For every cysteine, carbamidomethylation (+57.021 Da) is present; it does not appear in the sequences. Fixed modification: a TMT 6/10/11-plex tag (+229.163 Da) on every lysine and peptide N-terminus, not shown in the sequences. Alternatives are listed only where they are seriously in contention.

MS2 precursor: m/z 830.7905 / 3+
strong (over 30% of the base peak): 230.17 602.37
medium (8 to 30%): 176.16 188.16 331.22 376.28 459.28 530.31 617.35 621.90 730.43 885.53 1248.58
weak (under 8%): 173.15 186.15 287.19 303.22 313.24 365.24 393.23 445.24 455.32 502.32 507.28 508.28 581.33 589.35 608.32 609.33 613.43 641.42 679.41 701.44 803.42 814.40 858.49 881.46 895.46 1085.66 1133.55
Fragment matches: 376.28: y1; 602.37: y3; 701.44: y4; 885.53: y6; 621.90: y7 2+; 679.41: y8 2+; 331.22: b1; 459.28: b2; 530.31: b3; 617.35: b4; 730.43: b5; 858.49: b6; 1133.55: b8; 1248.58: b9; 803.42: b10 2+; 895.46: b12 2+; 303.22: a1; 502.32: a3; 589.35: a4; 455.32: int. KP; 641.42: int. KPSV; 230.17: cleaved tag
Sequences that fit:
1. TQASIQCDDKPSVPEK (0.99)
Theoretical neutral mass: 2489.3404 Da | Mass error: +3.7 ppm | Share of listed intensity explained: 79% | Backbone bonds with an ion: 12 of 15 | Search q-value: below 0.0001 | Protein: Xin actin-binding repeat-containing protein 2 (Xirp2, Q4U4S6) | Position in protein: 2494-2509 | Protein's organism: Mus musculus | Precursor neutral mass: 2489.350 Da | Order not fixed by the main ion series: C7-D8, P11-S12, P14-E15

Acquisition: Sample species: Mus musculus. Sample conditions: material: skeletal muscle. Digestion protease: trypsin. The mass spectrometer used for acquisition was Q Exactive HF.